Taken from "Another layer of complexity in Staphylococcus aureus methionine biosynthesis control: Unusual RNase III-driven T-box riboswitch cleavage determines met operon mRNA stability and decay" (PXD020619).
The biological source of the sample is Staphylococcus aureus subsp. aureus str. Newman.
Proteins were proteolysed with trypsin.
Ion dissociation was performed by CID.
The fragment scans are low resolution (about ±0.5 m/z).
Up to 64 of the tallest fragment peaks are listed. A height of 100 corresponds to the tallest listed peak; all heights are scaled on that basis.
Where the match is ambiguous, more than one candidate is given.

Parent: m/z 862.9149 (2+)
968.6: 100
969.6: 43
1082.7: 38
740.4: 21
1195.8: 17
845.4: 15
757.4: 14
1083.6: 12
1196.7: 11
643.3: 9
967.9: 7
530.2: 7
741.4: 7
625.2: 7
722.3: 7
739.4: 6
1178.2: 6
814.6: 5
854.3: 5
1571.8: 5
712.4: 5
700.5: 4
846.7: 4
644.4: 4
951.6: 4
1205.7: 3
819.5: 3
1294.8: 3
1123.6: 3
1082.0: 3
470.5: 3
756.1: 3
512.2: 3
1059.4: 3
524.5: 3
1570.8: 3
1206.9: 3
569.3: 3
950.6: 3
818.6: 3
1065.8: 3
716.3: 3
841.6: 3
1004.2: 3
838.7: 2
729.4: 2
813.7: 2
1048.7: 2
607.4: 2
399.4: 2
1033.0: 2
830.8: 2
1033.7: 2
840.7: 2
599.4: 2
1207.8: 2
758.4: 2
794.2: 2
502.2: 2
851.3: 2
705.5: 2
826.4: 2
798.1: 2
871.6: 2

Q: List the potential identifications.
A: GEDEVLNPGNTEAMIK[Label:13C(6)15N(2)] (confidence 0.99)

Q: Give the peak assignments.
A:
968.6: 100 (y9)
969.6: 43 (y9 13C)
1082.7: 38 (y10)
740.4: 21 (b7-17)
1195.8: 17 (y11)
845.4: 15 (none)
757.4: 14 (b7)
1083.6: 12 (y10 13C)
1196.7: 11 (y11 13C)
643.3: 9 (b6)
967.9: 7 (none)
530.2: 7 (b5)
741.4: 7 (b7-17 13C)
625.2: 7 (none)
722.3: 7 (none)
739.4: 6 (b7-18)
1178.2: 6 (none)
814.6: 5 (y7)
854.3: 5 (none)
1571.8: 5 (none)
712.4: 5 (none)
700.5: 4 (y6)
846.7: 4 (none)
644.4: 4 (b6 13C)
951.6: 4 (y9-17)
1205.7: 3 (none)
819.5: 3 (none)
1294.8: 3 (y12)
1123.6: 3 (none)
1082.0: 3 (none)
470.5: 3 (y4)
756.1: 3 (none)
512.2: 3 (b5-18)
1059.4: 3 (none)
524.5: 3 (none)
1570.8: 3 (b15)
1206.9: 3 (none)
569.3: 3 (none)
950.6: 3 (y9-18)
818.6: 3 (none)
1065.8: 3 (none)
716.3: 3 (none)
841.6: 3 (none)
1004.2: 3 (none)
838.7: 2 (none)
729.4: 2 (a7)
813.7: 2 (none)
1048.7: 2 (none)
607.4: 2 (none)
399.4: 2 (y3)
1033.0: 2 (none)
830.8: 2 (none)
1033.7: 2 (none)
840.7: 2 (none)
599.4: 2 (y5)
1207.8: 2 (none)
758.4: 2 (b7 13C)
794.2: 2 (none)
502.2: 2 (a5)
851.3: 2 (none)
705.5: 2 (none)
826.4: 2 (none)
798.1: 2 (none)
871.6: 2 (y8)

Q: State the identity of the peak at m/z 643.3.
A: m/z 643.3 corresponds to b6, i.e. the first 6 residues (GEDEVL), charge 1+.

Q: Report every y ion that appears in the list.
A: y3, y4, y5, y6, y7, y8, y9, y10, y11 and y12.

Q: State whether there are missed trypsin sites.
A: Zero missed sites.